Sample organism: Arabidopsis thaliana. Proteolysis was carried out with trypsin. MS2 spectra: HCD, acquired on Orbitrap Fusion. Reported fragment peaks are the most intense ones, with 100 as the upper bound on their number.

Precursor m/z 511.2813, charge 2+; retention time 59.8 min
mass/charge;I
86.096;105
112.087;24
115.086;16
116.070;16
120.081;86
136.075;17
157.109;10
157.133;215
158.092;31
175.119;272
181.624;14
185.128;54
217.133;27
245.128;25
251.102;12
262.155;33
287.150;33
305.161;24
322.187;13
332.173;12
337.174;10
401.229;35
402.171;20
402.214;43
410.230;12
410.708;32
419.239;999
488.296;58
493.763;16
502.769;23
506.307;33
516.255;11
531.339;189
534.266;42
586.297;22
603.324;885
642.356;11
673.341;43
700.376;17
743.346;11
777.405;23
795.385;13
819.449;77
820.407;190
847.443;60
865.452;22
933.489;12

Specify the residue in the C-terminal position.
Arginine, written R.

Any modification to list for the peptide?
Nope.

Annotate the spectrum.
[(175.119, "y1"), (322.187, "y2"), (419.239, "y3"), (534.266, "y4"), (185.128, "b2"), (488.296, "b4"), (603.324, "b5"), (700.376, "b6"), (847.443, "b7"), (157.109, "y1-H2O"), (158.092, "y1-NH3"), (305.161, "y2-NH3"), (401.229, "y3-H2O"), (402.214, "y3-NH3"), (516.255, "y4-H2O"), (673.341, "y5-NH3"), (337.174, "y5-NH3++"), (820.407, "y6-NH3"), (410.708, "y6-NH3++"), (933.489, "y7-NH3"), (586.297, "b5-NH3"), (157.133, "a2"), (819.449, "a7"), (502.769, "precursor-NH3++"), (217.133, "internal PF-CO"), (245.128, "internal PF"), (86.096, "imm. L/I"), (112.087, "imm. R-NH3"), (120.081, "imm. F")]

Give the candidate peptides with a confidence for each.
AIFRDPFR
Reliability: 0.99

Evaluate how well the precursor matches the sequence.
Theoretical m/z = 511.2825, thus error = -2.4 ppm.

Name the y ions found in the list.
y1, y2, y3 and y4.

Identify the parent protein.
Glutamine synthetase, chloroplastic/mitochondrial (GLN2, Q43127), residues 134 to 141 (shared; other genes: 2).